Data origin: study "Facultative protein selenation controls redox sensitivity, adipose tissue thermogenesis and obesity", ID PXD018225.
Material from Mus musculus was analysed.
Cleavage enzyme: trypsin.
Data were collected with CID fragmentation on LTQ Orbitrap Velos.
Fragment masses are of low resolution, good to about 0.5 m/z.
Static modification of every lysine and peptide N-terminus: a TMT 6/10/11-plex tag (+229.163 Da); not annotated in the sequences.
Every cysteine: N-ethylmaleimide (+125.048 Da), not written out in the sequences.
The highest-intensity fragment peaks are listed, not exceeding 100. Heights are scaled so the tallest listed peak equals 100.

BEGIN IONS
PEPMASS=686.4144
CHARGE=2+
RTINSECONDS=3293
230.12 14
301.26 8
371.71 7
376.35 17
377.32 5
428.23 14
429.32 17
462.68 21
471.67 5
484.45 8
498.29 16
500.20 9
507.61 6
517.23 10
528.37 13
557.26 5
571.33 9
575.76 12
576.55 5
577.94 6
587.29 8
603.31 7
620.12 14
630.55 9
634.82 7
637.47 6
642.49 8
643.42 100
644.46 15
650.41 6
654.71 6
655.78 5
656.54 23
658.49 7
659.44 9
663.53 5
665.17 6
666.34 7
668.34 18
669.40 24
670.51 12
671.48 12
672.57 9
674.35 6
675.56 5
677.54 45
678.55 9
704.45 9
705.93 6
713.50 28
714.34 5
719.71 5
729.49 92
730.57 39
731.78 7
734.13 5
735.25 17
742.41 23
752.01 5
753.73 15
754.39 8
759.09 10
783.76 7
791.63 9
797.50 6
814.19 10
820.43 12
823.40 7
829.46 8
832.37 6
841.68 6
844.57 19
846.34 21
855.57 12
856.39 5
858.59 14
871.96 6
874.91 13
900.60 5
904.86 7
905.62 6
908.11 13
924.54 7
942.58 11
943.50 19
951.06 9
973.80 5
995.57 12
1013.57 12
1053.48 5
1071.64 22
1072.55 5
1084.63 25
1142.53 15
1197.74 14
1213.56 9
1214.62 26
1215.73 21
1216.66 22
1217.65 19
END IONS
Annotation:
y5: 517.23
y6 +L: 630.55
y7 +V: 729.49
y8 +D: 844.57
y9 +V: 943.50
y10 +Q: 1071.64
b1 +A: 301.26
b2 +Q: 429.32
b3 +V: 528.37
b4 +D: 643.42
b5 +V: 742.41
b6 +L: 855.57
b7 +S: 942.58
b8 +A: 1013.57
b9 +A: 1084.63
b10 +L: 1197.74
b7-H2O: 924.54
b8-H2O: 995.57
parent-H2O²⁺: 677.54
b4 M+1: 644.46
y7 M+1: 730.57
b6 M+1: 856.39
y10 M+1: 1072.55
Top hit: AQVDVLSAALR
ID confidence: 99%
Mods: only the fixed ones | Theoretical neutral mass: 1370.8085 Da | Bonds covered: 10 of 10 | Neutral mass: 1370.814 Da | Residues whose order the peaks leave open: none